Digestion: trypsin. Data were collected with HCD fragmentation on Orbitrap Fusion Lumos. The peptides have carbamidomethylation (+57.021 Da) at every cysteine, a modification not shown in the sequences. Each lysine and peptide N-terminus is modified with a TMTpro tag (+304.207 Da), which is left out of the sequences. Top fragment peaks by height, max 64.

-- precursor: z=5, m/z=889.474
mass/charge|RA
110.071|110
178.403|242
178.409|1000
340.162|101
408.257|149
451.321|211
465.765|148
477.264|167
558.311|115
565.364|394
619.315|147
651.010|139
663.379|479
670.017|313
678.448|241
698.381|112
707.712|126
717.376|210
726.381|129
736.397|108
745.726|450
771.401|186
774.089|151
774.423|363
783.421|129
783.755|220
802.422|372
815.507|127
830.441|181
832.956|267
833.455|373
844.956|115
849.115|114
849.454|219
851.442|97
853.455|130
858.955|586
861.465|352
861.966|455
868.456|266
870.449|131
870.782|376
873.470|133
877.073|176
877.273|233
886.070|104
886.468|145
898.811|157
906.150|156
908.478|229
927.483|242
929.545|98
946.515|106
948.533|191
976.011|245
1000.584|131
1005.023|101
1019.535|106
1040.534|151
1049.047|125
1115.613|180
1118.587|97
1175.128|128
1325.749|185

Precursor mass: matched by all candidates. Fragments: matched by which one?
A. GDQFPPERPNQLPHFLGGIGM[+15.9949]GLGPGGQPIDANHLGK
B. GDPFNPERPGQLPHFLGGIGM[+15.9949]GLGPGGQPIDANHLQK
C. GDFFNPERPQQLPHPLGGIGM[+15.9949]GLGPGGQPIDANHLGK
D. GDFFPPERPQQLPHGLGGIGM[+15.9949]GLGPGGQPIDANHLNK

D fits best. Matches (b and y ions) = 7 for A, 2 for B, 7 for C and 27 for D.

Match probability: 0.99
Fragment assignments: 110.071 [imm H], 340.162 [internal-PGGQ], 408.257 [y4²⁺], 451.321 [y1], 477.264 [b2], 558.311 [y7²⁺], 565.364 [y2], 651.010 [b14³⁺], 663.379 [y9²⁺], 670.017 [b15³⁺], 678.448 [y3], 707.712 [b16³⁺], 745.726 [b18³⁺], 771.401 [b4], 783.421 [b19³⁺], 783.755 [b19³⁺ M+1], 802.422 [b11²⁺], 815.507 [y4], 832.956 [y13²⁺], 833.455 [y13²⁺ M+1], 851.442 [b21³⁺], 858.955 [b12²⁺], 861.465 [y14²⁺], 861.966 [y14²⁺ M+1], 868.456 [b5], 870.449 [b22³⁺], 870.782 [b22³⁺ M+1], 886.070 [p-NH3⁵⁺], 929.545 [y5], 946.515 [y16²⁺], 976.011 [b14²⁺], 1000.584 [y6], 1115.613 [y7], 1325.749 [y9]